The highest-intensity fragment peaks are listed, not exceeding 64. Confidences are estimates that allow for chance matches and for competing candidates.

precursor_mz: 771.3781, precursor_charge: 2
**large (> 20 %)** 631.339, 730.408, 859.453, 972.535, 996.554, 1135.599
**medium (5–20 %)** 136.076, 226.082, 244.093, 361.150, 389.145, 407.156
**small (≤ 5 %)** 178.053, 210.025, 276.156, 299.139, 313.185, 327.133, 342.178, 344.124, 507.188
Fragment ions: [(972.535, "y8"), (859.453, "y7"), (1135.599, "y9"), (730.408, "y6"), (631.339, "y5"), (389.145, "b3-H2O"), (244.093, "b2"), (136.076, "Imm-Y"), (407.156, "b3"), (226.082, "b2-H2O"), (299.139, "internal YY-CO"), (276.156, "y2"), (342.178, "internal VNQ"), (327.133, "internal YY")]
Top candidate: ENYYLEVNQLEK (0.99)
Molecular formula: C69H104N16O24; Cleavages seen: 7 of 11; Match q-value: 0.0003; Protein match: Lumican (LUM, P51884); Species: Homo sapiens; Specificity: one end was not made by the enzyme; Order not fixed by the main ion series: E1-N2, N8-L10, E11-K12

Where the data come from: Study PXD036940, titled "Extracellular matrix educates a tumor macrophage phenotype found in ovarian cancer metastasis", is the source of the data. The material is from Homo sapiens. Sample conditions: clinical group: ovarian cancer metastasis; extract: ECM enrichment, urea solubilization, trypsin digest. Proteolysis was carried out with trypsin. MS/MS acquired on Q Exactive.